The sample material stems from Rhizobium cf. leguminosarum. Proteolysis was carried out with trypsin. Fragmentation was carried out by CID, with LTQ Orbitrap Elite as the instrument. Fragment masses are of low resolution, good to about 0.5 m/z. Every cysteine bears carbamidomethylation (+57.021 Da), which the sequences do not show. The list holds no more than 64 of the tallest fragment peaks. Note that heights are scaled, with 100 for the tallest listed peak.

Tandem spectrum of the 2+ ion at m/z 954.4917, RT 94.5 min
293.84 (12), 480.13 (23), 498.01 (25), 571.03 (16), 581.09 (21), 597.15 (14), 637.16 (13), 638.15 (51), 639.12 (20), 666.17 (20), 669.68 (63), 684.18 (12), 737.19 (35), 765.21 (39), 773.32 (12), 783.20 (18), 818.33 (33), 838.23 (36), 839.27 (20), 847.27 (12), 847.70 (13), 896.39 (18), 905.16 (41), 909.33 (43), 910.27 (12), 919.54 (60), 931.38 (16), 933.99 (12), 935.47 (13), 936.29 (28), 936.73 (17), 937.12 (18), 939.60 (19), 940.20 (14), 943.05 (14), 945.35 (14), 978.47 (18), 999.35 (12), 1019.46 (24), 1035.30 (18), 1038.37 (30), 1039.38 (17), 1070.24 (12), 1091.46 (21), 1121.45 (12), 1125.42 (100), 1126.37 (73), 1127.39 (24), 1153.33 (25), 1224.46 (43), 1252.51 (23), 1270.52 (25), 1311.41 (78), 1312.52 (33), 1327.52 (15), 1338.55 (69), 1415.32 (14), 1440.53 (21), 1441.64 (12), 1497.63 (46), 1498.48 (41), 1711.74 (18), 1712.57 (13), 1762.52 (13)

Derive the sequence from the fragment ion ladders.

Neutral mass 1906.969 Da (precursor m/z 954.4917, 2+).

Reading the y ions from the C-terminus, with water plus a proton (19.018) as the start:
y(n) 480.13: +461.11 = residues not identified by this step
y(n) 581.09: +100.96 = T
y(n) 638.15: +57.06 = G
y(n) 737.19: +99.04 = V
y(n) 838.23: +101.04 = T
y(n) 909.33: +71.10 = A
y(n) 1038.37: +129.04 = E
y(n) 1125.42: +87.05 = S
y(n) 1224.46: +99.04 = V
y(n) 1311.41: +86.95 = S
y(n) 1440.53: +129.12 = E
y(n) 1497.63: +57.10 = G
y(n) 1711.74: +214.11 = possibly D + V, or L/I + T
Subtract the last y ion from the whole peptide (MH+): 196.24 = possibly P + V

b series, read from the N-terminus, beginning at a proton (1.007):
b(n) 597.15: +596.14 = residues not identified by this step
b(n) 684.18: +87.03 = S
b(n) 783.20: +99.02 = V
b(n) 999.35: +216.15 = possibly D + T, or E + S
b(n) 1070.24: +70.89 = A
b(n) 1270.52: +200.28 = possibly A + E, or L/I + S, or T + V
b(n) 1327.52: +57.00 = G

Result: (196.24 Da)(214.11 Da)GESVSEATVGT(461.11 Da), incomplete where a mass is shown.

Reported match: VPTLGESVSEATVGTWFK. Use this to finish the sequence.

196.24 = VP (calculated 196.121)
214.11 = TL (calculated 214.132)
461.11 = WFK (calculated 461.243)
Whole peptide: calculated 1906.968 Da, measured 1906.969.

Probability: 99%
Assigned peaks: y3 (480.13), y4 (581.09), y5 (638.15), y6 (737.19), y7 (838.23), y8 (909.33), y9 (1038.37), y10 (1125.42), y11 (1224.46), y12 (1311.41), y13 (1440.53), y14 (1497.63), y16 (1711.74), y17^2+ (905.16), b6 (597.15), b7 (684.18), b8 (783.20), b10 (999.35), b11 (1070.24), b13 (1270.52), b14 (1327.52), y16-H2O^2+ (847.27), b7-H2O (666.17), b8-H2O (765.21), b12-H2O (1153.33), b13-H2O (1252.51), parent-H2O^2+ (945.35), y5 isotope (639.12), y7 isotope (839.27), y8 isotope (910.27), y9 isotope (1039.38), y10 isotope (1126.37), y12 isotope (1312.52), y13 isotope (1441.64), y14 isotope (1498.48), y16 isotope (1712.57)